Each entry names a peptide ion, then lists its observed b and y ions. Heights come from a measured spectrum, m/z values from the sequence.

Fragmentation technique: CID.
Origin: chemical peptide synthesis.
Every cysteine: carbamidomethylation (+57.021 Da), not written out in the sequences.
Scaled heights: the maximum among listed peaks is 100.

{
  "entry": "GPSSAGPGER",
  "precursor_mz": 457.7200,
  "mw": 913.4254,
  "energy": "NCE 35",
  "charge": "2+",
  "Mz": [155.081,175.119,242.114,258.132,304.162,329.146,337.167,361.183,400.183,429.209,457.204,458.236,515.257,554.257,586.294,611.278,673.326,740.321,760.358],
  "relInt": [9,37,6,11,38,12,19,5,100,17,3,4,57,6,37,13,18,19,11],
  "ion": ["b2","y1","b3","y5++","y2","b4","y7++","y3","b5","y9++","b6","y4","y5","b7","y6","b8","y7","b9","y8"]
}

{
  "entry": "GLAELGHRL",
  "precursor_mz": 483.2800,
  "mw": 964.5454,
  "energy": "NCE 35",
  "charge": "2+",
  "Mz": [171.113,241.645,242.150,288.203,298.187,339.682,362.709,371.193,398.227,417.733,425.262,454.769,482.283,541.298,595.367,678.357,724.410,795.447,834.458],
  "relInt": [18,1,19,24,9,1,14,26,100,75,30,6,1,6,72,15,31,28,1],
  "ion": ["b2","y4++","b3","y2","y5++","b7++","y6++","b4","y7++","b8++","y3","y8++","y4","b6","y5","b7","y6","y7","b8"]
}

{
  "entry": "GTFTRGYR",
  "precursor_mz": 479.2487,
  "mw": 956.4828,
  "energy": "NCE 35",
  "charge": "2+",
  "Mz": [159.076,175.119,276.156,282.150,306.145,310.661,326.680,338.182,395.204,400.214,407.193,450.738,551.305,563.294,620.315,652.353,783.378,799.421],
  "relInt": [6,41,7,1,2,1,10,8,63,27,5,3,4,22,10,8,100,4],
  "ion": ["b2","y1","y4++","b5++","b3","b6++","y5++","y2","y3","y6++","b4","y7++","y4","b5","b6","y5","b7","y6"]
}

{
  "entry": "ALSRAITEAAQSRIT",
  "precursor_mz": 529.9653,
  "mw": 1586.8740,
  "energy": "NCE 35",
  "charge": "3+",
  "Mz": [185.128,195.129,233.150,250.153,272.160,302.674,306.695,338.193,357.219,373.711,389.251,421.740,428.262,438.233,457.259,476.283,488.757,492.777,499.299,545.299,556.807,580.817,600.323,604.341,612.383,675.378,678.373,702.384,713.430,734.915,746.416,842.473,875.458,913.510,976.506,984.547,1112.606],
  "relInt": [1,1,3,1,1,2,1,2,1,2,5,3,2,1,16,14,2,18,3,1,10,1,3,15,3,5,48,4,2,100,2,3,1,2,1,1,1],
  "ion": ["b2","y3++","y2","b5++","b3","y5++","b6++","y6++","b7++","y7++","y3","b8++","b4","y8++","b9++","y4","y9++","b10++","b5","y10++","b11++","y11++","b12++","y5","b6","y6","b13++","y13++","b7","b14++","y7","b8","y8","b9","y9","b10","b11"]
}

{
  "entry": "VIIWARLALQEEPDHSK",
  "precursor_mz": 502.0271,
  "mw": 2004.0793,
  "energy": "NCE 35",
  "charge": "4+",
  "Mz": [147.113,186.106,195.099,213.160,234.145,238.114,281.128,292.145,326.244,356.667,370.234,371.204,385.188,421.188,426.776,462.295,485.217,486.231,512.323,518.837,541.759,577.278,583.283,583.360,591.321,620.332,633.820,636.011,647.388,711.870,711.909,712.326,739.461,747.389,760.435,840.429,841.369,852.545,886.478,896.971,923.583,953.513,969.427,1036.667,1082.511,1153.548,1164.725,1293.768],
  "relInt": [1,13,1,100,4,1,4,18,13,13,8,16,2,12,5,12,24,10,3,6,17,5,82,82,3,5,9,56,16,10,10,13,5,25,2,21,18,2,1,1,8,4,5,3,3,1,1,1],
  "ion": ["y1","y3++","y5+++","b2","y2","y6+++","y7+++","y5++","b3","y6++","b6++","y3","y10+++","y7++","b7++","b8++","y8++","y4","b4","b9++","y9++","y10++","y5","b5","b15+++","b16+++","y11++","y16+++","b11++","y12++","b12++","y6","b6","y13++","b13++","y14++","y7","b7","b15++","y15++","b8","y16++","y8","b9","y9","y10","b10","b11"]
}

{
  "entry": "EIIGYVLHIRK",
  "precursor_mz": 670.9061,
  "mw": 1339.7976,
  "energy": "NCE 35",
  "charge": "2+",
  "Mz": [243.134,303.214,356.218,383.258,413.239,416.298,463.261,464.790,493.301,549.843,553.357,576.303,597.853,666.441,675.371,765.509,788.455,925.514,928.573,985.594,1038.598,1098.678,1194.699,1211.762],
  "relInt": [12,14,3,3,3,20,8,4,31,100,54,8,62,11,5,45,7,14,19,52,17,20,5,1],
  "ion": ["b2","y2","b3","y6++","b4","y3","b8++","y7++","y8++","y9++","y4","b5","b10++","y5","b6","y6","b7","b8","y7","y8","b9","y9","b10","y10"]
}

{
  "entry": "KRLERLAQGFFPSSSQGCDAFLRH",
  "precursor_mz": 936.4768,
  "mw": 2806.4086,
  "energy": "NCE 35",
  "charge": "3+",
  "Mz": [264.169,285.203,312.178,322.187,342.219,398.287,425.262,434.280,488.227,498.309,527.330,552.256,572.330,595.772,600.354,639.288,643.367,673.888,682.804,683.431,722.415,731.331,758.394,765.931,796.515,804.865,809.447,852.963,867.552,878.399,906.910,916.992,918.425,945.503,975.447,995.611,1006.458,1025.518,1052.632,1063.000,1083.031,1103.505,1118.550,1141.050,1190.537,1192.084,1199.701,1205.572,1248.626,1262.114,1277.569,1326.677,1340.164,1346.769,1364.601,1443.822,1461.654,1530.854,1608.722,1617.886,1755.791,1812.812,1832.977,1940.871],
  "relInt": [1,1,1,1,1,1,1,1,3,2,7,1,1,1,4,2,29,10,1,1,4,5,2,2,1,2,1,2,4,1,3,5,10,1,6,1,1,2,1,2,100,2,5,7,4,8,2,2,10,4,3,6,1,2,2,1,8,1,1,1,1,1,1,1],
  "ion": ["b4++","b2","y2","y5++","b5++","b3","y3","b7++","y8++","b8++","b4","y9++","y4","y10++","b10++","y11++","y5","b11++","y12++","b5","b12++","y13++","y6","b13++","b6","y14++","b14++","b15++","b7","y15++","y16++","b16++","y7","b17++","y8","b8","y18++","b18++","b9","y19++","b19++","y9","b20++","y20++","y10","b21++","b10","y21++","b22++","y22++","y11","b23++","y23++","b11","y12","b12","y13","b13","y14","b14","y15","y16","b16","y17"]
}

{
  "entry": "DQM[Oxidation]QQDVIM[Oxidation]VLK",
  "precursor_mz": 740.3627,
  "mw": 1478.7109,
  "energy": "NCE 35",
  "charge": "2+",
  "Mz": [244.093,260.197,359.265,391.128,506.301,519.187,545.302,619.385,647.245,682.849,718.453,762.272,833.480,861.341,961.539,974.425,1089.597,1121.460,1220.529,1236.633,1333.613],
  "relInt": [5,9,10,9,44,9,1,100,12,11,11,4,33,15,26,21,23,9,15,9,22],
  "ion": ["b2","y2","y3","b3","y4","b4","y9++","y5","b5","y11++","y6","b6","y7","b7","y8","b8","y9","b9","b10","y10","b11"]
}

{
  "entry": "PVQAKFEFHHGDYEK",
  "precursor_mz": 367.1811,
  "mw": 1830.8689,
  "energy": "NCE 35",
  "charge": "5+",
  "Mz": [138.581,147.113,197.128,220.113,250.114,262.663,276.155,295.800,306.137,325.187,336.197,344.823,362.191,374.667,387.837,396.224,400.719,407.877,426.884,439.219,443.196,474.253,503.237,516.730,519.581,524.319,542.782,545.923,554.246,562.595,581.252,611.267,611.312,639.823,654.786,671.388,718.833,748.326,754.352,778.868,800.430,818.381,843.389,947.499,1084.557],
  "relInt": [1,9,7,3,1,1,8,4,9,8,5,100,1,5,2,6,32,17,20,25,12,2,11,2,47,3,13,4,3,2,5,3,3,1,2,1,1,1,1,1,1,1,1,1,1],
  "ion": ["y2++","y1","b2","y3++","y6+++","b5++","y2","y7+++","y5++","b3","b6++","y8+++","b9+++","y6++","y9+++","b4","b7++","b10+++","b11+++","y3","y7++","b8++","y12+++","y8++","b13+++","b5","b9++","y13+++","y4","b14+++","y9++","y5","b10++","b11++","y10++","b6","y11++","y6","y12++","b13++","b7","y13++","b14++","b8","b9"]
}

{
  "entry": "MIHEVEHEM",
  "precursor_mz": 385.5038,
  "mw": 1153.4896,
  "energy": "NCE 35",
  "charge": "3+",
  "Mz": [150.058,191.599,208.584,245.132,256.120,273.105,279.101,305.655,322.639,382.191,416.160,438.705,455.690,503.227,511.233,512.232,545.202,610.302,644.271,739.344,773.313,876.403,910.372],
  "relInt": [2,1,1,1,1,1,1,1,1,1,2,6,12,11,2,100,4,1,1,1,2,1,1],
  "ion": ["y1","b3++","y3++","b2","b4++","y4++","y2","b5++","y5++","b3","y3","b7++","y7++","b8++","b4","y8++","y4","b5","y5","b6","y6","b7","y7"]
}